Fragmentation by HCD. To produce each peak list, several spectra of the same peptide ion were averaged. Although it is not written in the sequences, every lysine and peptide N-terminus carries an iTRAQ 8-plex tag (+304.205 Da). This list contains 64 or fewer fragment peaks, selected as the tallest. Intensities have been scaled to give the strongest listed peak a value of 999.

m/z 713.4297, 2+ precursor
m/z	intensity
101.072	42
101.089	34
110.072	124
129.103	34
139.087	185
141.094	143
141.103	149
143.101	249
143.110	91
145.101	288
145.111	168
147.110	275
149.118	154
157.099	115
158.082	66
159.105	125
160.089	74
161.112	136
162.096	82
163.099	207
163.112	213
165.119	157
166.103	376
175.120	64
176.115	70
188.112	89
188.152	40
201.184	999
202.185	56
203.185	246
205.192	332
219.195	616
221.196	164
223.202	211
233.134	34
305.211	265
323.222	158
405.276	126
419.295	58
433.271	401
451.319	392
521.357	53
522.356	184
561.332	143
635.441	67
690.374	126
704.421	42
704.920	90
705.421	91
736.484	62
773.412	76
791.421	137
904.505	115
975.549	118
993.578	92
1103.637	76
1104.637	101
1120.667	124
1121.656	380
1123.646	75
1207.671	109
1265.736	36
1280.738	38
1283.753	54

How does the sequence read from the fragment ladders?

The 2+ precursor ion, m/z 713.4297, has neutral mass 1424.845 Da.

y ladder, starting at 19.018 for water plus a proton, read from the C-terminus:
y1 451.319: +432.301 = K(+304.21)
y2 522.356: +71.037 = A
y3 635.441: +113.085 = L/I
y4 736.484: +101.043 = T
Going from the last y ion to the whole peptide (MH+): 689.37 = an unresolved gap

b ladder, read from the N-terminal end, beginning with a proton (1.007):
b1 433.271: +432.264 = Q with the terminal +304.21
b2 561.332: +128.061 = Q
b3 690.374: +129.042 = E
b4 791.421: +101.047 = T
b5 904.505: +113.084 = L/I
b6 975.549: +71.044 = A
Step from the last b ion to MH+ less water: 432.29 = K(+304.21)

The matching peptide is QQETLAK; 1424.845 Da is its calculated mass. Note that the steps do not separate L from I.

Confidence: 99%
Interpreted peaks:
451.319	y_1 +K
522.356	y_2 +A
635.441	y_3 +L
736.484	y_4 +T
433.271	b_1 +Q
561.332	b_2 +Q
690.374	b_3 +E
791.421	b_4 +T
904.505	b_5 +L
975.549	b_6 +A
773.412	b_4-H2O
405.276	a_1
704.421	parent-H2O²⁺
704.920	parent-NH3²⁺
101.072	imm(Q)
305.211	tag ion
705.421	parent-NH3²⁺ isotope